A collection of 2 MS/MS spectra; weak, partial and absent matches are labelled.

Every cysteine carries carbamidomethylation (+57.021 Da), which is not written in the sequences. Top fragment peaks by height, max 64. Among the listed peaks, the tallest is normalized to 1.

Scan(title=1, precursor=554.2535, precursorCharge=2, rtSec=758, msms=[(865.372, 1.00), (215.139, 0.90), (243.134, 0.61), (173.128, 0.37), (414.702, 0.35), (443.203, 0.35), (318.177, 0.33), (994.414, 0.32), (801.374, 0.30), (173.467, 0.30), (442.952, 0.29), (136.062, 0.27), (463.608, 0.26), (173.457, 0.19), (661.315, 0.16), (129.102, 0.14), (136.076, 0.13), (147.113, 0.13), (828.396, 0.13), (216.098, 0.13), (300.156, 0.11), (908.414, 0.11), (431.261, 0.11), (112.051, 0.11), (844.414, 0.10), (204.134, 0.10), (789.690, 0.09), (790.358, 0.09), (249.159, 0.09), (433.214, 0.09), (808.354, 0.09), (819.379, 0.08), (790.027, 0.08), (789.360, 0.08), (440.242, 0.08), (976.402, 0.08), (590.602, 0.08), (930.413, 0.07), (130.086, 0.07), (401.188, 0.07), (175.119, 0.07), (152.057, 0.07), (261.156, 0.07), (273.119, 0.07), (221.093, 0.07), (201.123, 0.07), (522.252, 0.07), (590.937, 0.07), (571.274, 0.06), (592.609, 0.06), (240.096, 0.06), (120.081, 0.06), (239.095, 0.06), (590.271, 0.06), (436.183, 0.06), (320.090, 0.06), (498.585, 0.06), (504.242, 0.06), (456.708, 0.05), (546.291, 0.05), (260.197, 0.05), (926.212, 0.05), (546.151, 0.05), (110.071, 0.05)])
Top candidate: IEGM(ox)DDIGGGK
Conf.: 50%
Other candidates: IEGM(ox)DDLGGGK, 50%
Mass alone cannot separate the I and L versions.
Neutral mass: 1106.492 Da
Fragment ions, taking the likeliest candidate: 865.372 = y9+; 215.139 = a2+; 243.134 = b2+; 318.177 = y4+; 994.414 = y10+; 801.374 = y9-CH4SO+; 661.315 = y7+; 129.102 = y1-H2O+; 147.113 = y1+; 300.156 = b3+; 431.261 = y5+; 204.134 = y2+; 808.354 = y8+; 976.402 = y10-H2O+; 930.413 = y10-CH4SO+; 130.086 = y1-NH3+; 261.156 = y3+; 522.252 = p-CH4SO++; 320.090 = internal-GM(ox)D; 546.291 = y6+

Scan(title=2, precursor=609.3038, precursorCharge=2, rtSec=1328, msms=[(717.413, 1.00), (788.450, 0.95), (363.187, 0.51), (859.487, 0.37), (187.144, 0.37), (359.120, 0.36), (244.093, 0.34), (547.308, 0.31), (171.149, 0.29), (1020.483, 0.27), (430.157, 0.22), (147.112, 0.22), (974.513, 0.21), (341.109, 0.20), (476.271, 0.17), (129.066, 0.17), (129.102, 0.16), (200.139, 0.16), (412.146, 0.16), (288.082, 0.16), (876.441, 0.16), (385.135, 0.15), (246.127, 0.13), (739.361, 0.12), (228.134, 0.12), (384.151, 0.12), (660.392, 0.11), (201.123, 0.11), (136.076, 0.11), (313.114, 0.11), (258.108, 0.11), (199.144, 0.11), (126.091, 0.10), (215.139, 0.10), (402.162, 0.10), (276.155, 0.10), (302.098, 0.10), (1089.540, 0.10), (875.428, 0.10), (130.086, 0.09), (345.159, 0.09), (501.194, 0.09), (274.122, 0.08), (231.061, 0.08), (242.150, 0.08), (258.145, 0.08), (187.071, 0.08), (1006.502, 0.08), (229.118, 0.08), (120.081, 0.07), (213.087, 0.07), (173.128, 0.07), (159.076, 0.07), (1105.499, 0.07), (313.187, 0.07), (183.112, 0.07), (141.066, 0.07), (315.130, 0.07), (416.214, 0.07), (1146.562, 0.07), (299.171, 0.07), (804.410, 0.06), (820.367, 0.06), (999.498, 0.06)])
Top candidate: AGDDAAGLALSEK
Conf.: 75%
Other candidates: AGDDAAGLAISEK, 20%
Mass alone cannot separate the I and L versions.
Neutral mass: 1216.593 Da
Fragment ions, taking the likeliest candidate: 717.413 = y7+; 788.450 = y8+; 363.187 = y3+; 859.487 = y9+; 359.120 = b4+; 244.093 = b3+; 547.308 = y5+; 430.157 = b5+; 147.112 = y1+; 974.513 = y10+; 341.109 = b4-H2O+; 476.271 = y4+; 129.066 = b2+; 129.102 = y1-H2O+; 412.146 = b5-H2O+; 288.082 = internal-GDD; 660.392 = y6+; 201.123 = internal-LS; 258.108 = internal-DAA; 402.162 = a5+; 276.155 = y2+; 302.098 = internal-DDA; 1089.540 = y11+; 130.086 = y1-NH3+; 501.194 = b6+; 231.061 = internal-DD; 242.150 = internal-AGL; 258.145 = y2-H2O+; 187.071 = internal-DA; 173.128 = internal-LS-CO; 159.076 = internal-DA-CO; 313.187 = internal-AAGL; 183.112 = internal-LS-H2O; 315.130 = internal-DAAG; 1146.562 = y12+

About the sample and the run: Mouse cecal microbial communities were incubated anaerobically in diluted medium with inulin, either unlabeled or uniformly 13C-labeled, to trace substrate assimilation into proteins by proteomic stable isotope probing. Samples were taken over a 24-hour time course (0–24 h) with biological replicates and analysed by label-free metaproteomics. Digestion of the proteins employed trypsin. Instrument and fragmentation method: Orbitrap Fusion, HCD.